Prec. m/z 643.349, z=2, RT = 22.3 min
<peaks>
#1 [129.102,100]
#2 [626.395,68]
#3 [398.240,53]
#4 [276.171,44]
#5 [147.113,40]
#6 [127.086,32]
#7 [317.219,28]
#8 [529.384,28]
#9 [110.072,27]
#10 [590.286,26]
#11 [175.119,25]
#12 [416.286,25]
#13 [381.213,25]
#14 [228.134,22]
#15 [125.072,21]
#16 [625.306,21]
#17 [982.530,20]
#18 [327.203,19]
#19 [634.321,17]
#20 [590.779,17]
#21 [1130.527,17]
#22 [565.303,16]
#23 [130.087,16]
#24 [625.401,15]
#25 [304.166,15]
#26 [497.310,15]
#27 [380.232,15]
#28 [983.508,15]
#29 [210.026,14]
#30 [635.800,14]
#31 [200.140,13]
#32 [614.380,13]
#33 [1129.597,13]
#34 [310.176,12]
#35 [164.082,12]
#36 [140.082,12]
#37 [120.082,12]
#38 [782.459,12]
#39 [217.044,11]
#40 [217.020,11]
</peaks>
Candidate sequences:
1. (cam)-VFAEHKEIQK [0.30]
2. anything else [0.70]
Precursor neutral mass: 1284.683 Da
Peak assignments: {"immonium H": 110.07, "immonium F": 120.08, "a1": 129.10, "y1-NH3": 130.09, "y1": 147.11, "a2": 276.17, "b2": 304.17, "y9++": 565.30, "y6": 782.46, "y8": 982.53, "y9": 1129.60}

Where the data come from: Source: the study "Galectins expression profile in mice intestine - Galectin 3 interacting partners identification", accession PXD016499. Sample origin: Mus musculus. Sample conditions: strain: C57BL/6; material: jejunum enterocytes. Enzymatic digestion was performed using trypsin. Precursor fragmentation: HCD.